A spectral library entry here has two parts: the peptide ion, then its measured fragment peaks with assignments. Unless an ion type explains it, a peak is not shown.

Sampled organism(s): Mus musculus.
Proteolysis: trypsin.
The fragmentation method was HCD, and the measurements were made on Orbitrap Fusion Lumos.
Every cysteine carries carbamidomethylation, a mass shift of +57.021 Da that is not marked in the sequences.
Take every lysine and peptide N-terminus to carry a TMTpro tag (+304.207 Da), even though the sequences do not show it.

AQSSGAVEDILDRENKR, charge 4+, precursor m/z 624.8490
pk 102.055 168 (imm. E)
pk 175.119 313 (y1+)
pk 305.215 259 (cleaved tag)
pk 336.208 999 (y5+++)
pk 348.257 205 (a1+)
pk 376.253 357 (b1+)
pk 425.754 94 (y4++)
pk 449.939 841 (y8+++)
pk 488.283 349 (y9+++)
pk 503.809 350 (y5++)
pk 504.311 368 (b2+)
pk 591.343 146 (b3+)
pk 609.350 211 (y7-NH3++)
pk 620.349 253 (precursor-H2O++++)
pk 620.593 225 (precursor-NH3++++)
pk 636.019 106 (y14+++)
pk 665.892 116 (y8-NH3++)
pk 674.405 347 (y8++)
pk 678.377 157 (b4+)
pk 707.714 110 (y16+++)
pk 723.410 101 (y9-NH3++)
pk 731.919 397 (y9++)
pk 735.397 496 (b5+)
pk 774.754 309 (b16+++)
pk 787.932 296 (y10-NH3++)
pk 796.443 469 (y10++)
pk 806.436 558 (b6+)
pk 837.462 219 (y11-NH3++)
pk 845.972 322 (y11++)
pk 881.494 191 (y12++)
pk 888.484 767 (b7-NH3+)
pk 905.506 123 (b7+)
pk 910.003 323 (y13++)
pk 945.011 128 (y14-NH3++)
pk 953.522 301 (y14++)
pk 997.038 487 (y15++)
pk 1034.537 122 (b8+)
pk 1052.555 179 (y16-NH3++)
pk 1061.064 358 (y16++)
pk 1149.577 321 (b9+)
pk 1490.773 122 (b12+)
Confidence: very strong, 99%

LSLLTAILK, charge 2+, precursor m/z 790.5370
pk 418.297 637 (b1+)
pk 451.320 999 (y1+)
pk 564.404 553 (y2+)
pk 618.414 530 (b3+)
pk 677.490 799 (y3+)
pk 731.499 581 (b4+)
Confidence: very strong, 99%